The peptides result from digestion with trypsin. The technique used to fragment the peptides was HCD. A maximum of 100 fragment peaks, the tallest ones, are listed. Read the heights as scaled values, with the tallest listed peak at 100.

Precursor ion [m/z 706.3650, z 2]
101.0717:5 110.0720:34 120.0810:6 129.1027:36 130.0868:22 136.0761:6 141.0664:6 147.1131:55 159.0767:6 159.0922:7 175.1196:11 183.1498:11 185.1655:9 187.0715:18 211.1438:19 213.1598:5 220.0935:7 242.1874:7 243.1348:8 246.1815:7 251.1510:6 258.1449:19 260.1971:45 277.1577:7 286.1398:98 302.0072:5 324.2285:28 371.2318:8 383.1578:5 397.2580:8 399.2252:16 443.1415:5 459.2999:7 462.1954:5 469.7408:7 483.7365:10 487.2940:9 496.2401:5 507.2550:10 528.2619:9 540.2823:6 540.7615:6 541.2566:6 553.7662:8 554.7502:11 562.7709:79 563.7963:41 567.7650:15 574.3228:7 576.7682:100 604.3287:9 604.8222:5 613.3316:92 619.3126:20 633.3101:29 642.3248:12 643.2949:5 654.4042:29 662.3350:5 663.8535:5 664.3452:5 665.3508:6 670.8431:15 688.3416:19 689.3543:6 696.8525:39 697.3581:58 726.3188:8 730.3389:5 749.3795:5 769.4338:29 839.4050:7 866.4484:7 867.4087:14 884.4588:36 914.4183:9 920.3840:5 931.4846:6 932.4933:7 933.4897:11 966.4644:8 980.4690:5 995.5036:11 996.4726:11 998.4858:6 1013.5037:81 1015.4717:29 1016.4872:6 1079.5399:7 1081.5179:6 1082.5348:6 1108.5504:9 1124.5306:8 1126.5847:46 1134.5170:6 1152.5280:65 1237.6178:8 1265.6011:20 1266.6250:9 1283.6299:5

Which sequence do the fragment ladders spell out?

Precursor at m/z 706.3650 and 2+, hence neutral mass 1410.715 Da.

y series, C-terminal end first, starting from the mass of water plus a proton (19.018):
y1 147.1131: +128.0953 = K
y2 260.1971: +113.0840 = L/I
y3 397.2580: +137.0609 = H
y5 654.4042: +257.1462 = a gap, perhaps E + K, or R + T
y6 769.4338: +115.0296 = D
y7 884.4588: +115.0250 = D
y8 1013.5037: +129.0449 = E
y9 1126.5847: +113.0810 = L/I
From the end of the y ladder to the whole peptide (MH+): 285.14 = a gap, perhaps E + R, or V + W

b ladder, read from the N-terminal end, beginning with a proton (1.007):
b 187.0715: +186.0642 = a gap, perhaps W, or A + D, or E + G
b 286.1398: +99.0683 = V
b 399.2252: +113.0854 = L/I
b 528.2619: +129.0367 = E
b 643.2949: +115.0330 = D
b 914.4183: +271.1234 = a gap, perhaps D + R
b 1015.4717: +101.0534 = T
b 1152.5280: +137.0563 = H
Final b -> MH+ less water: 241.18 = a gap, perhaps K + L/I

The complement of y 654.4042 lies 156.09 from b 914.4183: R

What the steps support is [gap 186.0642]VLEDDRTHLK; they leave the rest open. L stands for leucine or isoleucine, which have the same mass.

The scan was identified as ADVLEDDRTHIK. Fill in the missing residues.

186.0642: AD, 186.064 by calculation
Its calculated mass is 1410.710 Da, and the precursor gives 1410.715.

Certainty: secure
Explained peaks:
- imm. H, 110.0720
- y1-18, 129.1027
- y1-17, 130.0868
- y1, 147.1131
- a2, 159.0767
- internal VL-28, 185.1655
- b2, 187.0715
- internal VL, 213.1598
- y2-18, 242.1874
- internal LE, 243.1348
- internal HI, 251.1510
- a3, 258.1449
- y2, 260.1971
- b3, 286.1398
- a4, 371.2318
- y3, 397.2580
- b4, 399.2252
- y8^2, 507.2550
- b5, 528.2619
- y9^2, 563.7963
- b10-18^2, 567.7650
- b10^2, 576.7682
- y10-18^2, 604.3287
- y10-17^2, 604.8222
- y10^2, 613.3316
- b11^2, 633.3101
- b6, 643.2949
- y5, 654.4042
- y11-17^2, 662.3350
- y11^2, 670.8431
- precursor-18^2, 697.3581
- y6, 769.4338
- y7-18, 866.4484
- y7, 884.4588
- b8, 914.4183
- y8-17, 996.4726
- y8, 1013.5037
- b9, 1015.4717
- a10, 1124.5306
- y9, 1126.5847
- b10-18, 1134.5170
- b10, 1152.5280